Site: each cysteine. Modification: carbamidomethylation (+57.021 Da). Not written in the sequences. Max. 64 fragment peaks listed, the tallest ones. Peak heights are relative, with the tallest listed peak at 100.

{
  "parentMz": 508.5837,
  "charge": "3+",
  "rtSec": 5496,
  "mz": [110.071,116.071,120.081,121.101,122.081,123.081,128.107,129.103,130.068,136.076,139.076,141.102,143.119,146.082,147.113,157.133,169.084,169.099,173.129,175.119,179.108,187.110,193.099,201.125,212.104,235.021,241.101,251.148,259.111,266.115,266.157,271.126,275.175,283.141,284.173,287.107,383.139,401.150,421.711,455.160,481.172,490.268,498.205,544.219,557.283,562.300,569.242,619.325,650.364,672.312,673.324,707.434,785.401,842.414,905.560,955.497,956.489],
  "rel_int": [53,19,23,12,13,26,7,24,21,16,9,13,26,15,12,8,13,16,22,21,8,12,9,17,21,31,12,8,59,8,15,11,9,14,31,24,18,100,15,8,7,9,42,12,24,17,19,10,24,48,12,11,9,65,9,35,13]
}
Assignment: (+26.02)-EMNPALGIDCLHK
Assignment confidence: probable
Modifications: an acetaldehyde adduct on the N-terminus | Calculated monoisotopic mass: 1522.7272 Da | Precursor mass error: +1.3 ppm | Bonds covered: 10 of 12 | Residues whose order the peaks leave open: E1-M2, C10-L11
Peak assignments:
  147.113 y1 +K
  284.173 y2 +H
  557.283 y4 +CL
  672.312 y5 +D
  785.401 y6 +I
  842.414 y7 +G
  421.711 y7²⁺
  955.497 y8 +L
  562.300 y10²⁺ +PA
  619.325 y11²⁺ +N
  287.107 b2 +(+26.02)-EM
  401.150 b3 +N
  498.205 b4 +P
  569.242 b5 +A
  129.103 y1-H2O
  383.139 b3-H2O
  481.172 b4-NH3
  259.111 a2
  212.104 internal NP
  251.148 internal LH
  283.141 internal NPA
  110.071 imm H

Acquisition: The enzyme used for digestion was trypsin. Ions fragmented via HCD.